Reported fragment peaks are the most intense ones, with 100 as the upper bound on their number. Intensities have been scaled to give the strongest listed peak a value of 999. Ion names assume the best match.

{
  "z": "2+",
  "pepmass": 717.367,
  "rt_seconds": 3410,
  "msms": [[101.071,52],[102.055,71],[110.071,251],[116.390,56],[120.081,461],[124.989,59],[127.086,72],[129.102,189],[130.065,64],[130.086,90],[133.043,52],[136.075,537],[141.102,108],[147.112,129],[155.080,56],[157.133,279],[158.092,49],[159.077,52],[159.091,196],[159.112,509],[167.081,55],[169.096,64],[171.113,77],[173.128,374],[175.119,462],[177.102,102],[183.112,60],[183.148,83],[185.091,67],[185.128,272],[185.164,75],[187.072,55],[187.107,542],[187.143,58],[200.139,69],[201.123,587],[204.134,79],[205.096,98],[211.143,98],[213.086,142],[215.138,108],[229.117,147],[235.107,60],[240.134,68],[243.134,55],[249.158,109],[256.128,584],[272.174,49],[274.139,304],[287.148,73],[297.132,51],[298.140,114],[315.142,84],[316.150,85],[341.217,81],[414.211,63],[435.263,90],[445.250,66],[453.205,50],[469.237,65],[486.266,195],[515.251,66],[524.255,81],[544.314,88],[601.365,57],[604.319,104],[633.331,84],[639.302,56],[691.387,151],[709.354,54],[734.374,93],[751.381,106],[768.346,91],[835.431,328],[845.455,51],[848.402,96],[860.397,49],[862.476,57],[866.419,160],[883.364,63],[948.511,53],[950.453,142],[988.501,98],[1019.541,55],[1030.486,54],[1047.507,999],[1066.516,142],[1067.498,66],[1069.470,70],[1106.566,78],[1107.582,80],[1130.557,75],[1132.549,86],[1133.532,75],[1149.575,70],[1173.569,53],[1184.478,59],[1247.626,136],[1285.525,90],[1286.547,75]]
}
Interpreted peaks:
| m/z | ion |
|---|---|
| 175.119 | y1 |
| 486.266 | y4 |
| 633.331 | y5 |
| 734.374 | y6 |
| 835.431 | y7 |
| 950.453 | y8 |
| 1047.507 | y9 |
| 524.255 | y9(2+) |
| 1247.626 | y11 |
| 187.107 | b2 |
| 274.139 | b3 |
| 158.092 | y1-17 |
| 469.237 | y4-17 |
| 1030.486 | y9-17 |
| 515.251 | y9-18(2+) |
| 169.096 | b2-18 |
| 256.128 | b3-18 |
| 159.112 | a2 |
| 120.081 | F immonium |
First choice: SVSLPDTTFPVDR, 99%
Molecular formula: C63H100N16O22
Calculated mass: 1432.7198 Da
Matched intensity: 38%
Cleavages seen: 9 of 12
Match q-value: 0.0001
Protein: Olfactomedin-4 (OLFM4, Q6UX06)
Residues: 86-98
Organism: Homo sapiens
Residues the ladder does not order: S1-V2, P10-D12

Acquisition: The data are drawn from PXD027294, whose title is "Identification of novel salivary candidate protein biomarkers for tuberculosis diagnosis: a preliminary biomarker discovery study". The sample was taken from Homo sapiens. Sample conditions: material: saliva. The digesting enzyme was trypsin. How were the spectra acquired? On Q Exactive, using HCD.